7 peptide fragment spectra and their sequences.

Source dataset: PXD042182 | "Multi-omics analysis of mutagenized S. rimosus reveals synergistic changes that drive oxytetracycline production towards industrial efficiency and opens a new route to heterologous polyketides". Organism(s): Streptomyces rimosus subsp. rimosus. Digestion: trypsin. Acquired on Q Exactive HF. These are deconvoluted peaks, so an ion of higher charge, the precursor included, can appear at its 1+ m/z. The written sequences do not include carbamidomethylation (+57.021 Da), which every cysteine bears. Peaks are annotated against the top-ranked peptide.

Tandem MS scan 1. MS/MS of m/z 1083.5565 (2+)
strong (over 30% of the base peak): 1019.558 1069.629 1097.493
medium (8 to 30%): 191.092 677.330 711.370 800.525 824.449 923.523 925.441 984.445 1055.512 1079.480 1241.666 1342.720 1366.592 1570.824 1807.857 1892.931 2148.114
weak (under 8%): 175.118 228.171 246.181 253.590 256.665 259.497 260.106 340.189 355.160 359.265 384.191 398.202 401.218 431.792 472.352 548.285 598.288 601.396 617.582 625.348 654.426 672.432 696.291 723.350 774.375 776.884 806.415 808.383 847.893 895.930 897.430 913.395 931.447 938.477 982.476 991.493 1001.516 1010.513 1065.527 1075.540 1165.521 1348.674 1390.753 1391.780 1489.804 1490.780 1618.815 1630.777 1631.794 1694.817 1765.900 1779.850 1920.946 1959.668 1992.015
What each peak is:
mz,ion
228.171,y2-H2O
246.181,y2
359.265,y3
384.191,b4-NH3
398.202,int(PGDK)
401.218,b4
472.352,y4
548.285,b5
598.288,int(PGDKAE)
601.396,y5
654.426,y6-H2O
672.432,y6
677.330,b6
774.375,b15-H2O++
800.525,y7
847.893,b16++
895.930,b17-NH3++
925.441,b8
938.477,y17-H2O++
982.476,b9
1001.516,b19-H2O++
1010.513,b19++
1069.629,y10
1079.480,b10-H2O
1097.493,b10
1241.666,y12
1342.720,y13
1366.592,b13
1489.804,y14
1618.815,y15
1765.900,y16
1779.850,a17
1807.857,b17
1920.946,b18
Matches:
1. KGSQFEFTGDPGDKAELLVK: high
Chemical formula: C97H152N24O32; Calculated monoisotopic mass: 2165.1004 Da; Cleavages seen: 14 of 19; Taxon: Streptomyces rimosus

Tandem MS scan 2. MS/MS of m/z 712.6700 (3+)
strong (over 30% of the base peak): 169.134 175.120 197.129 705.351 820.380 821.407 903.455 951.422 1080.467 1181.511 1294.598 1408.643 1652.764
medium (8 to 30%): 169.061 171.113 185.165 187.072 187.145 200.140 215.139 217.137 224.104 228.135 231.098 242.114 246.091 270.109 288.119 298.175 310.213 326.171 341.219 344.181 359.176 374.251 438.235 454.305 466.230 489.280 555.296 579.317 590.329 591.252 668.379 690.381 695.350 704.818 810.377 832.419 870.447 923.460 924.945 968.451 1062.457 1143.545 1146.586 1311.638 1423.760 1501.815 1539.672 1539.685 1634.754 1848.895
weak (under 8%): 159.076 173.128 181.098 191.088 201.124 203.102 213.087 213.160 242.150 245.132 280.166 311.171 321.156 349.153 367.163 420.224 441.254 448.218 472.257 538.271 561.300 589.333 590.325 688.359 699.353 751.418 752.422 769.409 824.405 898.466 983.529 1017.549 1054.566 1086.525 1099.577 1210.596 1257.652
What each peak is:
mz,ion
159.076,a2
169.061,b2-H2O
169.134,int(PV-CO)
175.120,y1
185.165,int(VI-CO)
187.072,b2
187.145,int(LT-CO)
197.129,int(PV)
200.140,int(AK)
203.102,int(TE-CO)
213.087,int(TE-H2O)
213.160,int(VI)
215.139,int(LT)
217.137,int(IM-CO)
228.135,int(NL)
231.098,int(TE)
245.132,int(IM)
246.091,int(MN)
270.109,b3-H2O
280.166,int(TPV-H2O)
288.119,b3
298.175,int(TPV)
310.213,int(PVI)
326.171,int(LTE-H2O)
344.181,int(LTE)
359.176,int(IMN)
367.163,b4-H2O
374.251,y3
441.254,int(PVIM)
466.230,b5-H2O
472.257,y4-NH3
489.280,y4
555.296,int(PVIMN)
579.317,b6-H2O
590.325,y5
591.252,y10++
668.379,int(PVIMNL)
704.818,y12++
705.351,y6
820.380,y7
824.405,b8-H2O
924.945,y16++
951.422,y8
1062.457,y9-H2O
1080.467,y9
1181.511,y10
1294.598,y11
1408.643,y12
1539.672,y13
1634.754,y14-H2O
1652.764,y14
1848.895,y16
Matches:
1. EGTPVIMNLTEMDDTDAKR: high
Chemical formula: C87H146N24O34S2; Calculated monoisotopic mass: 2134.9875 Da; Cleavages seen: 15 of 18; Taxon: Streptomyces rimosus

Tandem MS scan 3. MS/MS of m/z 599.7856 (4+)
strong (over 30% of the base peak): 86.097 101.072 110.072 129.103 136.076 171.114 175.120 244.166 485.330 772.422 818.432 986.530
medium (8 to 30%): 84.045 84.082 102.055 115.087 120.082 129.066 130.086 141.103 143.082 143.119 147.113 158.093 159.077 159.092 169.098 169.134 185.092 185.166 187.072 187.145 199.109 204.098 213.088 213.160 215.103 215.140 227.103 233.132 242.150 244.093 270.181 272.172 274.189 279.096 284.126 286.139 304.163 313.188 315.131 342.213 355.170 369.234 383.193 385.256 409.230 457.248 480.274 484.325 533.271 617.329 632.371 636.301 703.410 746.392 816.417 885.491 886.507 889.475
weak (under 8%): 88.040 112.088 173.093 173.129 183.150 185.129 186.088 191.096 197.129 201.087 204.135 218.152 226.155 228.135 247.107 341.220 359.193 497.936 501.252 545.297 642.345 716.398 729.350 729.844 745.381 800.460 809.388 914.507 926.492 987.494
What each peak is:
mz,ion
84.045,E-H2O immonium
86.097,L/I immonium
88.040,D immonium
102.055,E immonium
110.072,H immonium
112.088,R-NH3 immonium
136.076,Y immonium
143.119,a2
158.093,y1-NH3
171.114,b2
175.120,y1
270.181,int(GIV)
272.172,y2
409.230,y3
480.274,y4
497.936,y13+++
617.329,y5
716.398,y6
746.392,y13++
886.507,y8
Matches:
1. VAPEYDDDPEEHLGIVHAHPR: fairly high
Chemical formula: C105H154N30O35; Calculated monoisotopic mass: 2395.1193 Da; Cleavages seen: 9 of 20; Taxon: Streptomyces rimosus

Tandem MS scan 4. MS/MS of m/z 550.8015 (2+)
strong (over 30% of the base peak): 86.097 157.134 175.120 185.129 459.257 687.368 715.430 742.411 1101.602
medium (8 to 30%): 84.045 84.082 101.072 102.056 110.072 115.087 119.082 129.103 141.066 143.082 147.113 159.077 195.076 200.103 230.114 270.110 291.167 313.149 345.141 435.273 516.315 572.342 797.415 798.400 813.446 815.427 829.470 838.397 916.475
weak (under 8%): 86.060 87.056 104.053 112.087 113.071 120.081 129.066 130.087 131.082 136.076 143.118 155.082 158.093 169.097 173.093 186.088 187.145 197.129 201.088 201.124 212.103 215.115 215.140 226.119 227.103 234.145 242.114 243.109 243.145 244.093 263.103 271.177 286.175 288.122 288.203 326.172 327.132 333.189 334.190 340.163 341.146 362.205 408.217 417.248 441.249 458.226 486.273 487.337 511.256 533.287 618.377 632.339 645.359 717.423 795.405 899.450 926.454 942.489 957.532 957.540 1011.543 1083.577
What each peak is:
mz,ion
84.045,Q-NH3 immonium
84.082,K-NH3 immonium
86.097,L/I immonium
101.072,Q immonium
129.103,y1-H2O
130.087,y1-NH3
147.113,y1
157.134,a2
185.129,b2
226.119,int(PAG)
234.145,y2
286.175,b3
291.167,y3
313.149,int(PAGS)
326.172,int(DIP)
327.132,int(TQD-H2O)
345.141,int(TQD)
362.205,y4
408.217,y8++
441.249,y5-H2O
458.226,int(LTQD)
459.257,y5
511.256,b5-H2O
572.342,y6
687.368,y7
797.415,y8-H2O
798.400,y8-NH3
815.427,y8
899.450,y9-NH3
916.475,y9
1011.543,y10-H2O
Matches:
1. ALTQDIPAGSK: high
Chemical formula: C47H81N13O17; Calculated monoisotopic mass: 1099.5873 Da; Cleavages seen: 9 of 10; Taxon: Streptomyces rimosus

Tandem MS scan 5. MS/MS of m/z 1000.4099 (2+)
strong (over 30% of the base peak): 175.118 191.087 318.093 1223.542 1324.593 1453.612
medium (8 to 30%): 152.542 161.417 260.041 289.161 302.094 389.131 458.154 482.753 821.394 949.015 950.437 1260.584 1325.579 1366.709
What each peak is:
mz,ion
175.118,y1
289.161,y2
318.093,b3
389.131,b4
458.154,b5-H2O
821.394,y7
950.437,y8
1223.542,y11
1260.584,y12-CH4SO
1324.593,y12
1453.612,y13
Matches:
1. SDDASAETSGEEAM(ox)SNLNR: high
Chemical formula: C75H122N24O38S; Calculated monoisotopic mass: 1998.8073 Da; Cleavages seen: 9 of 18; Taxon: Streptomyces rimosus

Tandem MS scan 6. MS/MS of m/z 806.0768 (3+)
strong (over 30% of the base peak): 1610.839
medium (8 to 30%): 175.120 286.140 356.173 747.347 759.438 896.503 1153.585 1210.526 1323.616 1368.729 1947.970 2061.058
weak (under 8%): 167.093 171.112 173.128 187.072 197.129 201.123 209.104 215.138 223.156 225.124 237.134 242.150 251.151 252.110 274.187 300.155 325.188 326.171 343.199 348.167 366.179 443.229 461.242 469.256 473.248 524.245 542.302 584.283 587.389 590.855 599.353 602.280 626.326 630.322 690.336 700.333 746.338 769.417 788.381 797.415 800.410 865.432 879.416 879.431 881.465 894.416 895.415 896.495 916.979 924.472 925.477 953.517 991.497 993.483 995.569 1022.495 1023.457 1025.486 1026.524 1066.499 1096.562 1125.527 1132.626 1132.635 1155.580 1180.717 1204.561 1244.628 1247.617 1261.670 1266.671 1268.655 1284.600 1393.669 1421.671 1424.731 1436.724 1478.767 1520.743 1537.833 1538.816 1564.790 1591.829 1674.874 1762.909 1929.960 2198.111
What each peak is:
mz,ion
175.120,y1
274.187,y2
286.140,int(GDI)
300.155,int(IDA)
343.199,y6-NH3++
356.173,b3
366.179,int(HID)
469.256,b4
584.283,b5
587.389,y5
759.438,y7
769.417,y13++
800.410,parent-NH3+++
879.416,b8
881.465,y15++
896.495,y8
916.979,y16++
995.569,y9
1132.626,y10
1155.580,b10
1244.628,y11-NH3
1261.670,y11
1284.600,b11
1393.669,a12
1421.671,b12
1424.731,y12
1520.743,b13
1537.833,y13
1674.874,y14
1929.960,y17-H2O
1947.970,y17
2061.058,y18
2198.111,y19
Matches:
1. FAHIDASHLYEHVHGDIVTVR: high
Chemical formula: C109H162N32O31; Calculated monoisotopic mass: 2415.2084 Da; Cleavages seen: 16 of 20; Taxon: Streptomyces rimosus

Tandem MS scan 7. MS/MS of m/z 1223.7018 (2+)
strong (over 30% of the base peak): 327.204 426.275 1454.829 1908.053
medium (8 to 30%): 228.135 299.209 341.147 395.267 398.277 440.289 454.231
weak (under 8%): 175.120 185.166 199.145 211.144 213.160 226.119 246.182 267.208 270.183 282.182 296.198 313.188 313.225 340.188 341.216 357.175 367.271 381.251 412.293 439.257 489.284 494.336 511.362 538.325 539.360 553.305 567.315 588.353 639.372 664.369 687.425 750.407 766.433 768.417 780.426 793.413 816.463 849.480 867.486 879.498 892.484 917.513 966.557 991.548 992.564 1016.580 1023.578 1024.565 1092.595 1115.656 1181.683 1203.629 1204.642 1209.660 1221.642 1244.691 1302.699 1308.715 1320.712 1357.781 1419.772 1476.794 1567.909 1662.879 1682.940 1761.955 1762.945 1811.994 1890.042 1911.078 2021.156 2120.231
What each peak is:
mz,ion
185.166,int(LV-CO)
199.145,int(VV)
211.144,int(IP)
213.160,int(LV)
226.119,int(PQ)
228.135,b3
246.182,y2
270.183,int(GLV)
299.209,a4
327.204,b4
340.188,int(PIE)
341.147,int(PQD)
357.175,int(QDI)
398.277,a5
426.275,b5
439.257,int(DIPI)
454.231,int(IPQD)
489.284,y4
511.362,a6
538.325,int(PIEVV)
539.360,b6
588.353,y5
639.372,int(PIEVVT)
664.369,int(PQDIPI)
687.425,y6
816.463,y7
879.498,b9
917.513,y8
1016.580,y9
1115.656,y10
1244.691,y11
1357.781,y12
1454.829,y13
1567.909,y14
1682.940,y15
1890.042,y17-H2O
1908.053,y17
2021.156,y18
Matches:
1. GGLVVIPQDIPIEVVTEVVGWVK: high
Chemical formula: C115H188N26O32; Calculated monoisotopic mass: 2445.3883 Da; Cleavages seen: 17 of 22; Taxon: Streptomyces rimosus